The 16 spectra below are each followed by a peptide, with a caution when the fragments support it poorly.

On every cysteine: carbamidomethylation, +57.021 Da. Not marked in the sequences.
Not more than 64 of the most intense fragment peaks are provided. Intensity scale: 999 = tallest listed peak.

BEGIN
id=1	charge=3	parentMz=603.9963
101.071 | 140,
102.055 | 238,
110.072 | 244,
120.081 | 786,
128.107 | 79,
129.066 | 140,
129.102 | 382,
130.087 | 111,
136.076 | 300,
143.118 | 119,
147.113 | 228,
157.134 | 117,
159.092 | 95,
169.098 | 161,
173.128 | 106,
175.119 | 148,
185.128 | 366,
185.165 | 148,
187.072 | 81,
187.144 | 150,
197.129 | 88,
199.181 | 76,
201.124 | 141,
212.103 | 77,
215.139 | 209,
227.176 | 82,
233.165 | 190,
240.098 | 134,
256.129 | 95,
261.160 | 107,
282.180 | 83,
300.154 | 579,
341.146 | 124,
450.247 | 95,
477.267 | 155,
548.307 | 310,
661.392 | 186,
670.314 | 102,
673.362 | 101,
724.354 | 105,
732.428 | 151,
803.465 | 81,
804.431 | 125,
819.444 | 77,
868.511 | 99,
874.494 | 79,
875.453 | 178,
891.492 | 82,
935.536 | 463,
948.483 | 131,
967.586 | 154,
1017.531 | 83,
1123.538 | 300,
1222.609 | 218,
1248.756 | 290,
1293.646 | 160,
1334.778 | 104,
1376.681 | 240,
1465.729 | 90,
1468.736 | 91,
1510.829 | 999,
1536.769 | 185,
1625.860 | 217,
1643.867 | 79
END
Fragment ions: no assignments
Peptide matches: not identified

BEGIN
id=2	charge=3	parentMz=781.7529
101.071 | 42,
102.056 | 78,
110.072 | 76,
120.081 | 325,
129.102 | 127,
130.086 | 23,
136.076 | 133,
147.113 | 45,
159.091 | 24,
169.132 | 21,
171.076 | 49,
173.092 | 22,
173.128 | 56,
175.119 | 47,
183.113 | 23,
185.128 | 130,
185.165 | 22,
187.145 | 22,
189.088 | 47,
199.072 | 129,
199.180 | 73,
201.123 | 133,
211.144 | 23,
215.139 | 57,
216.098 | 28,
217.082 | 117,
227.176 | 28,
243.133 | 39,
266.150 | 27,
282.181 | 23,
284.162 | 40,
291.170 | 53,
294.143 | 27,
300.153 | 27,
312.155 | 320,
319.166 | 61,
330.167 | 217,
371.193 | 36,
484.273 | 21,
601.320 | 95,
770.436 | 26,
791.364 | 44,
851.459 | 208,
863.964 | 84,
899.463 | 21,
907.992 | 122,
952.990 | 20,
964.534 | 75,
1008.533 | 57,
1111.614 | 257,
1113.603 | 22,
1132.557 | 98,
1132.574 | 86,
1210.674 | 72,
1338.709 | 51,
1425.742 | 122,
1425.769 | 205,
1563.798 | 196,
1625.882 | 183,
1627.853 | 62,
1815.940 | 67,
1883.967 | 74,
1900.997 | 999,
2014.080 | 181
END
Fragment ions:
y1 +R[+10.0083] 185.128
y2 +D 300.153
y5 +STL 601.320
y7 +HL 851.459
y8 +L 964.534
y9 +F 1111.614
y10 +V 1210.674
y12 +SQ 1425.769
y14 +SL 1625.882
y15(2+) +T 863.964
y17 +SS 1900.997
y18 +L 2014.080
b2 +ES 217.082
b3 +L 330.167
y17-NH3 1883.967
b2-H2O 199.072
b3-H2O 312.155
a1 102.056
a2 189.088
int SL-CO 173.128
int SL-H2O 183.113
int TL-CO 187.145
int LL-CO 199.180
int SL 201.123
int TL 215.139
int SQ 216.098
int LL 227.176
imm Q 101.071
imm H 110.072
imm F 120.081
Peptide matches:
- ESLLSSTSLSQVFLHLSTLDR[+10.0083] (almost certain)
Elemental formula: C96[13C]6H169N23[15N]4O35; Cleavages seen: 13 of 20

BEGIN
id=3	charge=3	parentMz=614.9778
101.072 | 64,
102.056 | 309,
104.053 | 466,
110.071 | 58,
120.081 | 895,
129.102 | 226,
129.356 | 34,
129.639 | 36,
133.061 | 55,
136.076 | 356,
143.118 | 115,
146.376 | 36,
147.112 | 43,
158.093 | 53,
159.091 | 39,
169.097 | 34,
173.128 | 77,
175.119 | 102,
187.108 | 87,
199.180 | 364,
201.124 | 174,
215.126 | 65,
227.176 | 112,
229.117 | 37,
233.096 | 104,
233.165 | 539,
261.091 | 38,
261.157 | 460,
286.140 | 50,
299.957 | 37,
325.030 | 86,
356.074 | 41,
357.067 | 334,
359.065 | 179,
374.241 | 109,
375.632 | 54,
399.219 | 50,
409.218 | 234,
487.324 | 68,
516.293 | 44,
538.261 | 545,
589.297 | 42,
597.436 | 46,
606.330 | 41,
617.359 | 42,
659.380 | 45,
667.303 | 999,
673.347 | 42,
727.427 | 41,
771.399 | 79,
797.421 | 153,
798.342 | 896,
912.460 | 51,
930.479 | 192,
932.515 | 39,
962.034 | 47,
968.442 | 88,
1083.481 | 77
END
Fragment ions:
y1 +R 175.119
y3 +FS 409.218
y4 +E 538.261
y5 +E 667.303
y6 +M 798.342
y8 +GL 968.442
y9 +D 1083.481
b2 +FI 261.157
b3 +I 374.241
b4 +L 487.324
b6 +GD 659.380
b9 +VDG 930.479
y1-NH3 158.093
a2 233.165
int II-CO 199.180
int II 227.176
int ME-CO 233.096
int ME 261.091
int LGD 286.140
imm E 102.056
imm M 104.053
imm F 120.081
Peptide matches:
- FIILGDVDGLMEEFSR isolated at M+2 (almost certain)
Elemental formula: C83H129N19O26S; Cleavages seen: 12 of 15

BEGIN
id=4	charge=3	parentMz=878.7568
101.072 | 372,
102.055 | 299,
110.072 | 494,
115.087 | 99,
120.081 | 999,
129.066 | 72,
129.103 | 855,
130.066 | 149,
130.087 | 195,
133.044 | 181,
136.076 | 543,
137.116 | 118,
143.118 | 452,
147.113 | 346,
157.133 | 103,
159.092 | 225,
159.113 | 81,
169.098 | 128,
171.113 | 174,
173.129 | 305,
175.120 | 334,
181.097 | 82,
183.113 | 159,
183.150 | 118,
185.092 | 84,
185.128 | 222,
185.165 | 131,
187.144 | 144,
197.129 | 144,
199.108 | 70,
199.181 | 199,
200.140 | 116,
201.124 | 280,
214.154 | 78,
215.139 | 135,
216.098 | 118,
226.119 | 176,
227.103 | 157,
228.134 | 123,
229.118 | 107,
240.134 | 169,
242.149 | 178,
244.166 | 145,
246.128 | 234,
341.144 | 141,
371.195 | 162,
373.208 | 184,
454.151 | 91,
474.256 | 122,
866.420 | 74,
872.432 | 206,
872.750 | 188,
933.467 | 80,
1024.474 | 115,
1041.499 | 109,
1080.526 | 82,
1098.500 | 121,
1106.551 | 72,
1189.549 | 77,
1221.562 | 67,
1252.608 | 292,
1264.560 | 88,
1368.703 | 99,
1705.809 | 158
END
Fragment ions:
y1 +K 147.113
y3 +PE 373.208
y4 +T 474.256
y1-H2O 129.103
y1-NH3 130.087
y2-NH3(2+) 130.066
y4-NH3(2+) 229.118
b2-NH3 240.134
b2-H2O(2+) 120.081
a1 101.072
parent-H2O(3+) 872.432
parent-NH3(3+) 872.750
imm E 102.055
Peptide matches:
- QKNSEFEM[+15.9949]DFVGVKEIFDTPEK isolated at M+1 (about even)

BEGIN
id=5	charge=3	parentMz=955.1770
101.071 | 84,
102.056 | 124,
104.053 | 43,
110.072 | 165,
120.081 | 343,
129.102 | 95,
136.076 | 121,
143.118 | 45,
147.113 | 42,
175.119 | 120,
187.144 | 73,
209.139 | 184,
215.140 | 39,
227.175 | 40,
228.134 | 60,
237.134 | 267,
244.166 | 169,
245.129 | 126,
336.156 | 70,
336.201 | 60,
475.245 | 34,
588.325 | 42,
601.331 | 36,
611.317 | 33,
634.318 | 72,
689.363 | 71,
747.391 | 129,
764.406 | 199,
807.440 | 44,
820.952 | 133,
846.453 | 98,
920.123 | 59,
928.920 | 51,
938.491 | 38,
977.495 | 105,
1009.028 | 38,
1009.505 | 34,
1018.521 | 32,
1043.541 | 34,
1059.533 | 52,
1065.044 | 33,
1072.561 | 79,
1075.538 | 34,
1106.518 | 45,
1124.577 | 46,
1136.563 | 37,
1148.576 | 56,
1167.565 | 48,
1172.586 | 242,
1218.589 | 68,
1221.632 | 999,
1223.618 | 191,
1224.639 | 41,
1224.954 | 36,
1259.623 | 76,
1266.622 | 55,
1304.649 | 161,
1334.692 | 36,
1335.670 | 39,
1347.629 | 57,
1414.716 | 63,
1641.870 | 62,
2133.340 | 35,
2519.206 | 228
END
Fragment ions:
y1 +K 147.113
y6 634.318
y7 +I 747.391
y8 +V 846.453
y9 +M 977.495
y10 +F 1124.577
y11 +P 1221.632
y11(2+) 611.317
y12 +L 1334.692
b12 1414.716
b13(2+) +L 764.406
b14(2+) +L 820.952
y1-H2O 129.102
a1 102.056
int PFMVIT 689.363
imm Q 101.071
imm M 104.053
imm F 120.081
Peptide matches:
- EKKELLDEAVMQLLPFMVITNANSK isolated at M+2 (highly likely)
Elemental formula: C127H213N31O39S2; Cleavages seen: 9 of 24

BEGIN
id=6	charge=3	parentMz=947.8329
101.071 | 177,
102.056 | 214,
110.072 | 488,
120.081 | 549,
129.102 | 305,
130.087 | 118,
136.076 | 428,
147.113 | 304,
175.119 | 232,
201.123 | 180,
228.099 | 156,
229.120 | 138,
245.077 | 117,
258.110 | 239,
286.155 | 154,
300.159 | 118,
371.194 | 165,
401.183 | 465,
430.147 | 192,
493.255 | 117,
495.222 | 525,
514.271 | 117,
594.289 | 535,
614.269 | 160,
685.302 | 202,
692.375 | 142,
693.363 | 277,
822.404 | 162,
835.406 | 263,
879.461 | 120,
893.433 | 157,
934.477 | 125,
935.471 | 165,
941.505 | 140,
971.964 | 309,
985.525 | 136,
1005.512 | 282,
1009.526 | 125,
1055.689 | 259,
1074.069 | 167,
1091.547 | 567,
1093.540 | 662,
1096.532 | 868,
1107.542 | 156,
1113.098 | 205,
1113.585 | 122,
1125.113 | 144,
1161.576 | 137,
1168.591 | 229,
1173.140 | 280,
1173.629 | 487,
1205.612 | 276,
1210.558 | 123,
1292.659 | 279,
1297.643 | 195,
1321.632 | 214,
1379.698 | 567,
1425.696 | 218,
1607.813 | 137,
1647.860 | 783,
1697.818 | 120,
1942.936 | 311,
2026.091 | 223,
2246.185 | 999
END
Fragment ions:
y1 +K 147.113
y10 1055.689
y20(2+) 1074.069
y21 +V 2246.185
y22(2+) +V 1173.140
b2 +DE 245.077
b4 +LH 495.222
b5 +V 594.289
b6 +V 693.363
b7 +E 822.404
b8 +A 893.433
b12 1321.632
y1-H2O 129.102
y1-NH3 130.087
y4-NH3(2+) 201.123
b20-H2O(2+) 1096.532
parent-NH3(3+) 941.505
int VEA 300.159
imm E 102.056
imm H 110.072
imm Y 136.076
Peptide matches:
- DELHVVEAEALDYEGNPTKVVLASLK isolated at M+2 (highly likely)
Elemental formula: C126H203N31O43; Cleavages seen: 9 of 25

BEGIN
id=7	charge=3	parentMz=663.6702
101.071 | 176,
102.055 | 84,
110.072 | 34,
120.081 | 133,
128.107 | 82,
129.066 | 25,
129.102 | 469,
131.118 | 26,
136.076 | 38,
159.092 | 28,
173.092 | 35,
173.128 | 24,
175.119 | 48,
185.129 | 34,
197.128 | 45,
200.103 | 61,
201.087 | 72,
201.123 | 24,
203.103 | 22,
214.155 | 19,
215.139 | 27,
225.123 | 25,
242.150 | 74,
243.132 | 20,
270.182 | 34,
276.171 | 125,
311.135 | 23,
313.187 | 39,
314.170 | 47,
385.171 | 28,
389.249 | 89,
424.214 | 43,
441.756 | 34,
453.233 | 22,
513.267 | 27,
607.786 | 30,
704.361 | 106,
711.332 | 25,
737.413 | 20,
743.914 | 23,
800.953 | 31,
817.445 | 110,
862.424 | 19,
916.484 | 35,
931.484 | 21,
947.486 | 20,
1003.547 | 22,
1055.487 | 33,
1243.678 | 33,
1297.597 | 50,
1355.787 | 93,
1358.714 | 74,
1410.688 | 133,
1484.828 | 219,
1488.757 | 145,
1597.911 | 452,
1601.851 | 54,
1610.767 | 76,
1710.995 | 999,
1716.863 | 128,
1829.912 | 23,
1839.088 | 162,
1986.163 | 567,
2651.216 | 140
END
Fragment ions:
y1 +R[+10.0083] 185.129
y6 704.361
y7 +I 817.445
y9 +SV 1003.547
b2 +TA 173.092
b9-H2O 1055.487
imm Q 101.071
imm E 102.055
imm Y 136.076
imm W 159.092
Peptide matches:
- TAEEIWQQSVIGDYLAR[+10.0083] (about even)

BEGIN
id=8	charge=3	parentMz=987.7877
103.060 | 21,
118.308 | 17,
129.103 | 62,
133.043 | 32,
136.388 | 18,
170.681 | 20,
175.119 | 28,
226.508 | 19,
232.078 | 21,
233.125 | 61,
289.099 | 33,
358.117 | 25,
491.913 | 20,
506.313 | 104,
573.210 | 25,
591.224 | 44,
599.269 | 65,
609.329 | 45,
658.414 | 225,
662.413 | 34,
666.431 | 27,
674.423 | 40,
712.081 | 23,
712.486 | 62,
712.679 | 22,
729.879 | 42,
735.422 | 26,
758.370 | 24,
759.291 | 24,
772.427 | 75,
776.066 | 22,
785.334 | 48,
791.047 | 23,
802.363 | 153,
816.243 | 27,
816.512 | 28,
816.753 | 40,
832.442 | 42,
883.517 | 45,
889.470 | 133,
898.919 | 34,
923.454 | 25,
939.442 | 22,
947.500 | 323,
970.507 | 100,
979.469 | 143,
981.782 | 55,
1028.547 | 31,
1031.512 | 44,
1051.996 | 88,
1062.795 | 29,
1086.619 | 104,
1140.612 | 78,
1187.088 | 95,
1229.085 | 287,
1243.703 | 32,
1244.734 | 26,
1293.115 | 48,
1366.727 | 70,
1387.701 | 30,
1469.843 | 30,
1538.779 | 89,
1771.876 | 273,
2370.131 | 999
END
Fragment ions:
y7 772.427
y13 1387.701
y14(2+) +A 729.879
y17 +PTD 1771.876
y20(2+) +SED 1051.996
y23 +PAV 2370.131
y24(2+) +S 1229.085
y26(2+) +GA 1293.115
y28(3+) +AC 939.442
b7 591.224
y1-H2O 129.103
y9-NH3 970.507
b4-H2O 358.117
b7-H2O 573.210
parent-NH3(3+) 981.782
int ACG 289.099
int PAVSED 599.269
imm C(cam) 133.043
Peptide matches:
- GSACGASPAVSEDPTDAPTDSSKPAEEAKK isolated at M+1 (highly likely)
Elemental formula: C120H194N34O51S; Cleavages seen: 9 of 29

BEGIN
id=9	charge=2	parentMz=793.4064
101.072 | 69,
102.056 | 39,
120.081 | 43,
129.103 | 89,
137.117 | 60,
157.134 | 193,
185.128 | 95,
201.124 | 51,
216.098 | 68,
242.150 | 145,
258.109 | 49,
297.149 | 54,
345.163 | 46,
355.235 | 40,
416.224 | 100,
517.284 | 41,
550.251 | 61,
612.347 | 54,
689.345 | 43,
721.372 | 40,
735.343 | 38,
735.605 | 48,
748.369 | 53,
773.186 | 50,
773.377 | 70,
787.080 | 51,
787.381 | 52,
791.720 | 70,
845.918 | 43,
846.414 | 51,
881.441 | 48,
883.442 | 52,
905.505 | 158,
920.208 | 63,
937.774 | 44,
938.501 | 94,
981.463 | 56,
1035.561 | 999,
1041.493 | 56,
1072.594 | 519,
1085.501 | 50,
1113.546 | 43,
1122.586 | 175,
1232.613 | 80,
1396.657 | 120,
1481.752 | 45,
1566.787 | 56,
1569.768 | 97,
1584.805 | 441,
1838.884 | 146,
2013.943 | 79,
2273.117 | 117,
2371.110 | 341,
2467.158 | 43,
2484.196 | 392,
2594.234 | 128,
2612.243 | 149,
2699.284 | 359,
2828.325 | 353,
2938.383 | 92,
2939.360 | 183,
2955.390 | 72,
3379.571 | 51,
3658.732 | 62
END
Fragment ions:
y4 416.224
y6 +PV 612.347
y10 938.501
y11 +P 1035.561
y12 +S 1122.586
b5 550.251
a1 102.056
a2 201.124
parent 1584.805
imm F 120.081
Peptide matches:
- EVSFSPPGTAPVPSGR isolated at M+1 (highly likely)
Elemental formula: C70H109N19O23; Cleavages seen: 5 of 15

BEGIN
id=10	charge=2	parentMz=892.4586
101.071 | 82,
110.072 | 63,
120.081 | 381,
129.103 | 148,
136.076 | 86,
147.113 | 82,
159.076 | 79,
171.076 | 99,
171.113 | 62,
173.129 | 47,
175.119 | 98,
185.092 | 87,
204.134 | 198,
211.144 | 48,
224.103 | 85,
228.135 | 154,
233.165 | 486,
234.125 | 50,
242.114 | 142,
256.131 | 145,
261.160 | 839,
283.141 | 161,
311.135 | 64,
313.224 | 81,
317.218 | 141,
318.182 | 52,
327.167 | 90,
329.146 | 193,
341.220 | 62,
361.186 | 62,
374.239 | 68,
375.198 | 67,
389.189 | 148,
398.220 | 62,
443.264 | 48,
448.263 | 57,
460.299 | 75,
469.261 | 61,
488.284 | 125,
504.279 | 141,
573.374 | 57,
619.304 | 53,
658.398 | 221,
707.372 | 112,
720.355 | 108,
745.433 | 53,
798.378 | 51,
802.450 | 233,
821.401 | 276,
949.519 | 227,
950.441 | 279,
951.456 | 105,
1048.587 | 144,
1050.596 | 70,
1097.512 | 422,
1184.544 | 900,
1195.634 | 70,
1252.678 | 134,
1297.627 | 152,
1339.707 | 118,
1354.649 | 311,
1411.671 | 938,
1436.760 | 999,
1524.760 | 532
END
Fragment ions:
y1 +K 147.113
y2 +G 204.134
y3 +L 317.218
y4 +M 448.263
y6 +PL 658.398
y7 +S 745.433
y8 +G 802.450
y9 +F 949.519
y10 +V 1048.587
y12 +GF 1252.678
y13 +S 1339.707
y14 +P 1436.760
b2 +AS 159.076
y1-H2O 129.103
b3-H2O 242.114
b4-H2O 329.146
imm F 120.081
Peptide matches:
- ASTSPSGFVFGSPLMLGK isolated at M+1 (almost certain)
Elemental formula: C81H127N19O24S; Cleavages seen: 13 of 17

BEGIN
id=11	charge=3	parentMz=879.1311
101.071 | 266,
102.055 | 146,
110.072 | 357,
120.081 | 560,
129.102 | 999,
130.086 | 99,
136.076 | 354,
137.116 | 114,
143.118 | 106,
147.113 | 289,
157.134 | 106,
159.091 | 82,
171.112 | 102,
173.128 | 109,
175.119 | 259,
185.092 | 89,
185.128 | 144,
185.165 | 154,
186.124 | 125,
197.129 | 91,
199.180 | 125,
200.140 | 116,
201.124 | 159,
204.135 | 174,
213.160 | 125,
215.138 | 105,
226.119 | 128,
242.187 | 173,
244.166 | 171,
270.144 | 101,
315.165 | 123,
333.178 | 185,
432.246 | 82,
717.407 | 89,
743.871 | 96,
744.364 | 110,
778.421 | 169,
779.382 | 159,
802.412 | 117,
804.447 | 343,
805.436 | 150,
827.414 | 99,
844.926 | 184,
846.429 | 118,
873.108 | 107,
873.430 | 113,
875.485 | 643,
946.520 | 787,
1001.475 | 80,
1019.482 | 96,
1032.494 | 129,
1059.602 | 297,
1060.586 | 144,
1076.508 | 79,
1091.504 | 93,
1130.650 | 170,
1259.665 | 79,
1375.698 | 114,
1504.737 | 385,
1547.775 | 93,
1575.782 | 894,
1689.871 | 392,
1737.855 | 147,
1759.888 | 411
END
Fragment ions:
y1 +K 147.113
y2 +G 204.135
y3 +E 333.178
y4 +V 432.246
y7 +TAL 717.407
y8 +S 804.447
y9 +A 875.485
y10 +A 946.520
y11 +L 1059.602
y12 +A 1130.650
b2 +LK 242.187
b11 1375.698
b12 +E 1504.737
b13 +A 1575.782
b14(2+) +L 844.926
b15 +A 1759.888
y1-H2O 129.102
y1-NH3 130.086
y2-H2O 186.124
y3-H2O 315.165
b12-H2O(2+) 743.871
b12-NH3(2+) 744.364
b13-H2O(2+) 779.382
int AL-CO 157.134
int AL 185.128
int LV-CO 185.165
int LV 213.160
imm Q 101.071
imm E 102.055
imm H 110.072
imm F 120.081
Peptide matches:
- LKHFEKFQDTTEALAASTALVEGK isolated at M+1 (almost certain)
Elemental formula: C118H188N30O38; Cleavages seen: 12 of 23

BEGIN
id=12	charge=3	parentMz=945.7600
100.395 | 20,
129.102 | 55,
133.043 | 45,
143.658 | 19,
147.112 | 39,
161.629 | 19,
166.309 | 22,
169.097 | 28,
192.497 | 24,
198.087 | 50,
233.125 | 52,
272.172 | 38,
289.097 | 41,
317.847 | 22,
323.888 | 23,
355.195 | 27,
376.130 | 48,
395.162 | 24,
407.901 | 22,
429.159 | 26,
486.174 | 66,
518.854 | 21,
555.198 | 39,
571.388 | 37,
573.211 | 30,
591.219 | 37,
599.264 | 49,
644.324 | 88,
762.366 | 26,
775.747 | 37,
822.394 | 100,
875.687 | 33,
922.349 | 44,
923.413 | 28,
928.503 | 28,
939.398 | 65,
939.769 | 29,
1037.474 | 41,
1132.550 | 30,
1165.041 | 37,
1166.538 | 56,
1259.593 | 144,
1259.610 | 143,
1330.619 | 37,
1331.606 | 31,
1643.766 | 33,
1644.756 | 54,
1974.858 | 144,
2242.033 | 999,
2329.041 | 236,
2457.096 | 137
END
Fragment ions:
y1 +K 147.112
y6 644.324
y12 1259.610
y16 1643.766
y16(2+) 822.394
y19 +SED 1974.858
y20(2+) +V 1037.474
y22 +PA 2242.033
y23 +S 2329.041
y23(2+) 1165.041
y25 +GA 2457.096
b4 376.130
b7 +GAS 591.219
y1-H2O 129.102
b3-H2O 198.087
b6-H2O 486.174
b7-H2O 573.211
int PA 169.097
int ACG 289.097
int SPAV 355.195
int SEDP 429.159
int PAVSED 599.264
imm C(cam) 133.043
y16 M+1 1644.756
Peptide matches:
- GSACGASPAVSEDPTDAPTDSSKPAEEAK isolated at M+3 (highly likely)
Elemental formula: C114H182N32O50S; Cleavages seen: 9 of 28

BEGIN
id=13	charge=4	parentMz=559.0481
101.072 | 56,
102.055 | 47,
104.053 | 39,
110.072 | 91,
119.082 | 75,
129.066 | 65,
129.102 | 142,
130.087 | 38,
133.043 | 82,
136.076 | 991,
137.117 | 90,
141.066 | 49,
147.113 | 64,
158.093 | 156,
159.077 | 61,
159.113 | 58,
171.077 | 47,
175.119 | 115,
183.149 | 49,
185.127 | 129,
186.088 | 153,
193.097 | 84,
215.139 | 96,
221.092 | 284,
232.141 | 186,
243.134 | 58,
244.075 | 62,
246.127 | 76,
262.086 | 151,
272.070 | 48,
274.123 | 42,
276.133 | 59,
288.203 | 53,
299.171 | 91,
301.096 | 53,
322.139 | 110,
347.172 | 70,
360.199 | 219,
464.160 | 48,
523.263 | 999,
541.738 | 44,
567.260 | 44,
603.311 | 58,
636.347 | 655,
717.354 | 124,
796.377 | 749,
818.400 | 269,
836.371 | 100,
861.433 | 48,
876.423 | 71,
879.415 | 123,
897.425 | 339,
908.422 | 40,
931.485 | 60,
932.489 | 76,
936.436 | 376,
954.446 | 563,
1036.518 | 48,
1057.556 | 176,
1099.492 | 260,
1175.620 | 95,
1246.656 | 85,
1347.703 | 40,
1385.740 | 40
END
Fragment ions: no assignments
Peptide matches: unidentified

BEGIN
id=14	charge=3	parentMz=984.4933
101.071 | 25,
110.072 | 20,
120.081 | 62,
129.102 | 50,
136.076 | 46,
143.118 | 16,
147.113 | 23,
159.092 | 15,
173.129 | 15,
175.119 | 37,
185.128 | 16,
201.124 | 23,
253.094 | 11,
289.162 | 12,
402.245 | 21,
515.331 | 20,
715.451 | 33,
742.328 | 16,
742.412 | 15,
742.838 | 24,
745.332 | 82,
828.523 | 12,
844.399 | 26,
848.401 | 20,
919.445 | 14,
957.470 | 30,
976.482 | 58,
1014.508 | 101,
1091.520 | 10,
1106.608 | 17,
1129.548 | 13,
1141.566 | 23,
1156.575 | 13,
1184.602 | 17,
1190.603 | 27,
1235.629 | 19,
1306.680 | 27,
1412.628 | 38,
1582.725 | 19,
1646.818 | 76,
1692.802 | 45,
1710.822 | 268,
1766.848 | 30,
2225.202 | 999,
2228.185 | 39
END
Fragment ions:
y1 +R 175.119
y6 745.332
y7 +V 844.399
y8 +I 957.470
y9 +G 1014.508
y11 +AV 1184.602
b13 1412.628
b14(2+) +A 742.328
b15 +V 1582.725
b16(2+) +L 848.401
b17 +A 1766.848
b18(2+) +A 919.445
imm Q 101.071
Peptide matches:
- AQREDEPDVTAEAAVLAAVGIVPCSPER isolated at M+1 (highly likely)
Elemental formula: C124H204N36O45S; Cleavages seen: 11 of 27

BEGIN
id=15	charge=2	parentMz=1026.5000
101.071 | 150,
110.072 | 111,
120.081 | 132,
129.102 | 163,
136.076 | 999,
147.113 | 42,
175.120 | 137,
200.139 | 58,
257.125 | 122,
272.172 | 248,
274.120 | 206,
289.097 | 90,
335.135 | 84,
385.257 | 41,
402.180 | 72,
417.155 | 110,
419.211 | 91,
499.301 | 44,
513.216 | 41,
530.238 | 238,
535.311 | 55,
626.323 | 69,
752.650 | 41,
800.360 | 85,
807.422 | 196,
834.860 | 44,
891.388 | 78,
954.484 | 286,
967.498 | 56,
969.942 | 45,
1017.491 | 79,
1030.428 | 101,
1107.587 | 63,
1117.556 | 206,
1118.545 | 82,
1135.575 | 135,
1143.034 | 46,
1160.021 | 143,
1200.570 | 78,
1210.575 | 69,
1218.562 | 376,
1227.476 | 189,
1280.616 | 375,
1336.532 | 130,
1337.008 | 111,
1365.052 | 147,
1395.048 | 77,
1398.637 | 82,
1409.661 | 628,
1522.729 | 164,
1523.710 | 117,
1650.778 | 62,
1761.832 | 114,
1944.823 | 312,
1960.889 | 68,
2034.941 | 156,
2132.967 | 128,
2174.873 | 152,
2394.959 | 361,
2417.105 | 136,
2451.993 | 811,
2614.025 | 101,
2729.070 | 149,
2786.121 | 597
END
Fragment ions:
y1 +R 175.120
y2 +P 272.172
y3 +L 385.257
y4 +N 499.301
y7 +GNH 807.422
y8 +F 954.484
y9 +Y 1117.556
y10 +Y 1280.616
y11 +E 1409.661
y12 +I 1522.729
y13 +Q 1650.778
y15(2+) +CQ 969.942
b2 +IC 274.120
b3 +Q 402.180
b4 +Q 530.238
y14-NH3 1761.832
b4-NH3 513.216
b11-H2O 1398.637
parent-H2O(2+) 1017.491
int QQ 257.125
int CQ 289.097
int CQQ 417.155
imm Q 101.071
imm H 110.072
imm F 120.081
imm Y 136.076
Peptide matches:
- ICQQIEYYFGNHNLPR (highly likely)
Elemental formula: C92H134N26O26S; Cleavages seen: 13 of 15

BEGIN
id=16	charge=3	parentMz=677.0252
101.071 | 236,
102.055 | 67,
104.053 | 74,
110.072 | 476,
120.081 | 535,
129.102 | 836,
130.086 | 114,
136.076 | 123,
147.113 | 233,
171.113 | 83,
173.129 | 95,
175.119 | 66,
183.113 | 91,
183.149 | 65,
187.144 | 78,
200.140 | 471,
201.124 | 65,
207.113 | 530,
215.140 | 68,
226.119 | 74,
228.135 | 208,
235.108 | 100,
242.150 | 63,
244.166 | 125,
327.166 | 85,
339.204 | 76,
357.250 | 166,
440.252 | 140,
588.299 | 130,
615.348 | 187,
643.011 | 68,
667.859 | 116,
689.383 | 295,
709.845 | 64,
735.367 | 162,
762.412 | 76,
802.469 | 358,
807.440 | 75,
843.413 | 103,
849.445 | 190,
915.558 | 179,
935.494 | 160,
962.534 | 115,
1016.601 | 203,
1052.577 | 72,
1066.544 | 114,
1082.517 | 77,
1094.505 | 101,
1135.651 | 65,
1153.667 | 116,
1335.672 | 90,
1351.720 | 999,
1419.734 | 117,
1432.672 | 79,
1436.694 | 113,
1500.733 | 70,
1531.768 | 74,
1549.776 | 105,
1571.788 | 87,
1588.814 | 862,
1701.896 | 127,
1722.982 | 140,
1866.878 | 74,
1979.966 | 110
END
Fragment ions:
y1 +K 147.113
y5 615.348
y6 +F 762.412
y7 +S 849.445
y8 +L 962.534
y14 1588.814
y15 +I 1701.896
y17(3+) +PQ 643.011
b3 +TPQ 327.166
b4 +I 440.252
b8 807.440
b9 +Q 935.494
b10 +M 1066.544
y1-H2O 129.102
y1-NH3 130.086
y14-NH3 1571.788
a2 171.113
int PQI 339.204
imm Q 101.071
imm E 102.055
imm M 104.053
imm F 120.081
Peptide matches:
- TPQIPAAQQMLSFPEKNK isolated at M+1 (almost certain)
Elemental formula: C90H146N24O27S; Cleavages seen: 10 of 17

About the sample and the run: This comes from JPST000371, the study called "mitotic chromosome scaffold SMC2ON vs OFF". The biological source of the sample is Gallus gallus. Proteolytic enzyme: trypsin. Acquired on LTQ Orbitrap Velos.